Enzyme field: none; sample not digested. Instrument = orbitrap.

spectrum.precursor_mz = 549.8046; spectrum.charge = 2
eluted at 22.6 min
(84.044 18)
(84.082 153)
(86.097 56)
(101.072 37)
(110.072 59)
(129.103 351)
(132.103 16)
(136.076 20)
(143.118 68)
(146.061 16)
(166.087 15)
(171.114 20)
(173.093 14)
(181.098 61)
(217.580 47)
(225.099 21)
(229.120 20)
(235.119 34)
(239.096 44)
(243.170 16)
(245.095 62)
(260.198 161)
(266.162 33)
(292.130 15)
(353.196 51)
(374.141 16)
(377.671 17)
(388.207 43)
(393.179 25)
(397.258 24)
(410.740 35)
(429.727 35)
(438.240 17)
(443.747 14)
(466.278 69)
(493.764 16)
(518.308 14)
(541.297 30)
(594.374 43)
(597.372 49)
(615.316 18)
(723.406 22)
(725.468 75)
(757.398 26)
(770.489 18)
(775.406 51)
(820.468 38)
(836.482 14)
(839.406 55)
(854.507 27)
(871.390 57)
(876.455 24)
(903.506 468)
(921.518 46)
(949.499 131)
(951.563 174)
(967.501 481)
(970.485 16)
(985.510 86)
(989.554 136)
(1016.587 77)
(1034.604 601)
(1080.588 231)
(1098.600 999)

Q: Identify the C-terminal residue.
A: L/I = leucine or isoleucine.

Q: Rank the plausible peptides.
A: M(ox)PEKLSHKL
Chance of being right: 99%

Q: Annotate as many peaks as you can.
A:
- immonium E-18, 84.044
- immonium K-17, 84.082
- immonium L/I, 86.097
- immonium H, 110.072
- y1, 132.103
- b2-64, 181.098
- y2-17, 243.170
- b2, 245.095
- y2, 260.198
- int SHK, 353.196
- b3, 374.141
- y3, 397.258
- y4-18, 466.278
- precursor-17^2, 541.297
- y5, 597.372
- b5, 615.316
- y6, 725.468
- b7-64, 775.406
- b7, 839.406
- y7, 854.507
- b8-64, 903.506
- b8-18, 949.499
- y8, 951.563
- b8, 967.501
- precursor, 1098.600

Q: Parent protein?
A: Small ribosomal subunit protein uS7m (MRPS7, Q9Y2R9), residues 201 to 209.

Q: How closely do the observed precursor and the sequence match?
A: Calculated m/z 549.8024 implies an error of +3.9 ppm.

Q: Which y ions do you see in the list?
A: y1, y2, y3, y5, y6, y7 and y8.